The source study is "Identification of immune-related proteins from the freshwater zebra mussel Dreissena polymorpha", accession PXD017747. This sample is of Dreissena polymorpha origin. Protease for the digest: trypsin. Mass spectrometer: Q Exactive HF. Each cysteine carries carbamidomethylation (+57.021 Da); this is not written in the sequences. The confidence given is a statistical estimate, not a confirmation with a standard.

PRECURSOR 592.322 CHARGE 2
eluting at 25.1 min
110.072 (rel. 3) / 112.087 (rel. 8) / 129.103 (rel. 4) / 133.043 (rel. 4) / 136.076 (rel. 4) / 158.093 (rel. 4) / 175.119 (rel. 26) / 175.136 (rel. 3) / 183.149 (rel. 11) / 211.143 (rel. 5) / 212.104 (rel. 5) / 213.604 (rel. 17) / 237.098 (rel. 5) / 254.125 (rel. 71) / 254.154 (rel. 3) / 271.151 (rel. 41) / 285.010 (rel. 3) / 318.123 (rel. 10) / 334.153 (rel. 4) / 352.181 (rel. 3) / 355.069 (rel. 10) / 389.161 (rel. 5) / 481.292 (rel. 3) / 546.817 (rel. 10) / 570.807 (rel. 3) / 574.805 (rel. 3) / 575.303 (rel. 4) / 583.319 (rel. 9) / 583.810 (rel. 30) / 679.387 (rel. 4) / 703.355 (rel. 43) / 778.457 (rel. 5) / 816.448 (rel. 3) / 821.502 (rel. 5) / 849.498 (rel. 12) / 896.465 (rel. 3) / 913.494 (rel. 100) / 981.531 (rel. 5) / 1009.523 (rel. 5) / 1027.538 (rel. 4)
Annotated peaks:
* 112.087 = imm(R-NH3)
* 133.043 = imm(C(cam))
* 158.093 = y(1)-NH3
* 175.119 = y(1)
* 183.149 = internal PL-CO
* 211.143 = internal PL
* 254.125 = b(2)-NH3
* 271.151 = b(2)
* 318.123 = y(2)-NH3
* 352.181 = y(6)²⁺
* 389.161 = y(3)-NH3
* 481.292 = b(4)
* 583.319 = prec-H2O²⁺
* 583.810 = prec-NH3²⁺
* 679.387 = b(6)
* 703.355 = y(6)
* 778.457 = b(7)
* 816.448 = y(7)
* 821.502 = a(8)
* 849.498 = b(8)
* 896.465 = y(8)-NH3
* 913.494 = y(8)
* 981.531 = a(9)
* 1009.523 = b(9)
Top candidate: NRPLPTVACR, 0.99
Monoisotopic mass: 1182.6292 Da
Share of listed intensity explained: 83%
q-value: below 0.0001
Source protein: Uncharacterized protein (DPMN_108061, A0A9D4K816)
Residues: 294-303
Species: Dreissena polymorpha
Measured neutral mass: 1182.629 Da
Residues whose order the peaks leave open: N1-R2, P5-T6